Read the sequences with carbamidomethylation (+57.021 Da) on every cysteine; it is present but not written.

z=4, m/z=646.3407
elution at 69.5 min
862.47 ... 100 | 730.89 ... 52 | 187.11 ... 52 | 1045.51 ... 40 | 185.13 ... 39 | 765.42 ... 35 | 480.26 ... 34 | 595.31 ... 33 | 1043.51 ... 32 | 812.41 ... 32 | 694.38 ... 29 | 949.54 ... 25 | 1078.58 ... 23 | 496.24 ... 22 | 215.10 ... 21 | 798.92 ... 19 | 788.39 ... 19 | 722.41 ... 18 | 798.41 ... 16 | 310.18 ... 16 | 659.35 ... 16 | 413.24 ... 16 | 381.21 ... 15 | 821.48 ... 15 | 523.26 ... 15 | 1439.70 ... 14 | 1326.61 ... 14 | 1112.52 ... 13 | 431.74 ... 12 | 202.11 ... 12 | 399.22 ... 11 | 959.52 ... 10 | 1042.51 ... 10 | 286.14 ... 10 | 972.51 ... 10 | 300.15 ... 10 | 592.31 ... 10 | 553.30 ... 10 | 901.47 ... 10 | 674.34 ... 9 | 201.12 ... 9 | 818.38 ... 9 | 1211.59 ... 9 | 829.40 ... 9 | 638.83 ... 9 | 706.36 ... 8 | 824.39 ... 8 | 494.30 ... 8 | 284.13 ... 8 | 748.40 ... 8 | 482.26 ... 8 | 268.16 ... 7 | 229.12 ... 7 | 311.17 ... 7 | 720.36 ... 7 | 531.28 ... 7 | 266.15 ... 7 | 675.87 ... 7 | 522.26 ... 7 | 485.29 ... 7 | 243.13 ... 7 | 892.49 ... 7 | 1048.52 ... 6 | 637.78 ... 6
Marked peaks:
y8: 862.47
b13(2+): 730.89
DV-CO internal: 187.11
b2: 185.13
y7: 765.42
y9(2+): 480.26
y5: 595.31
b14(2+): 812.41
y6: 694.38
y4: 496.24
DV internal: 215.10
y2: 310.18
b4: 413.24
y3: 381.21
y8(2+): 431.74
ALDV internal: 399.22
y9: 959.52
VDA internal: 286.14
ALD internal: 300.15
PAVVDA internal: 553.30
LD-CO internal: 201.12
b5-H2O: 494.30
PAVVD internal: 482.26
PAV internal: 268.16
LD internal: 229.12
PPA internal: 266.15
LE internal: 243.13
Top hit: IALDVKDKLEGYDYPPAVVDAYK
Posterior probability: 0.99
Other contenders: nothing close
PTMs: none | Calculated mass: 2581.3316 Da | Precursor mass error: +0.8 ppm | From protein: Uncharacterized protein (Esi_0159_0041, D7FLE5) | Organism: Ectocarpus siliculosus | Stretches of unproven order: I1-A2, L3-D4, V5-D13, Y22-K23

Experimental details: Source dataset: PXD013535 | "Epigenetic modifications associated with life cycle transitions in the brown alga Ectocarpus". The sample comes from Ectocarpus siliculosus. Experimental condition: strain: Ec32; material: histones from isolated nuclei; extract: acid-extracted histones, SDS-PAGE gel band, protease digest. The digesting enzyme was trypsin. Instrument: Q Exactive HF-X; fragmentation: HCD.